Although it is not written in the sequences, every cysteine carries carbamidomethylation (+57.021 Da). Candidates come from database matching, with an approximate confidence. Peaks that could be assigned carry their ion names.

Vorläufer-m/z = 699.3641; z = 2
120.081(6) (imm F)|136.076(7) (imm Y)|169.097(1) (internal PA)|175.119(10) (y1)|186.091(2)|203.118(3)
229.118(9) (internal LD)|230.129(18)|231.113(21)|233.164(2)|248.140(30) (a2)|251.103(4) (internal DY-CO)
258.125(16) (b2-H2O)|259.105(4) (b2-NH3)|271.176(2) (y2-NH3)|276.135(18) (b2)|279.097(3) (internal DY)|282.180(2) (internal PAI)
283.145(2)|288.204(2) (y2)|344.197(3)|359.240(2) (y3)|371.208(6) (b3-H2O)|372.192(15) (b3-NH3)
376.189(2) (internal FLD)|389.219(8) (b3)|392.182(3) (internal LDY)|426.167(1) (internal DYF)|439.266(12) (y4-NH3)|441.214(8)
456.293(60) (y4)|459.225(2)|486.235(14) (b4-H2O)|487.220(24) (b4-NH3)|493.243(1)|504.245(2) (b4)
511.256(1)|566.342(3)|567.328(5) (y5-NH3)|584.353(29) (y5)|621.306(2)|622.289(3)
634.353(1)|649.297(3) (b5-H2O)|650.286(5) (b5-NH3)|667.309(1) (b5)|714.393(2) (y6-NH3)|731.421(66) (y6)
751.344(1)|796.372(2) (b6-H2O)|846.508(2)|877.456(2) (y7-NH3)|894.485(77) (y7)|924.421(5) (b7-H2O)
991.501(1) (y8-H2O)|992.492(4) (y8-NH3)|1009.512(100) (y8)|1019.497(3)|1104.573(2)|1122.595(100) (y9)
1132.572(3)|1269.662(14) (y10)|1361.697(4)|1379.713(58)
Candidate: QFLDYFQPAIR
How sure: secure, 99%
Modified residues: none
Formula: C67H96N16O17
Precursor error: -0.2 ppm
Cleavages seen: 10 of 10
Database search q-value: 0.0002
Protein's organism: Trichoplusia ni
Precursor neutral mass: 1396.714 Da
Stretches of unproven order: none

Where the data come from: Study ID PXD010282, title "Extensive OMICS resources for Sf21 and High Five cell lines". Species listed for the study: Spodoptera frugiperda and Trichoplusia ni. Sample details: strain: High Five; material: cells; extract: tryptic peptides, high pH reversed-phase prefractionated; method: MaxQuant Andromeda peak list, HCD FTMS. Peptides were produced with trypsin as the protease. Fragment peaks have been charge-reduced to 1+ wherever their charge could be determined.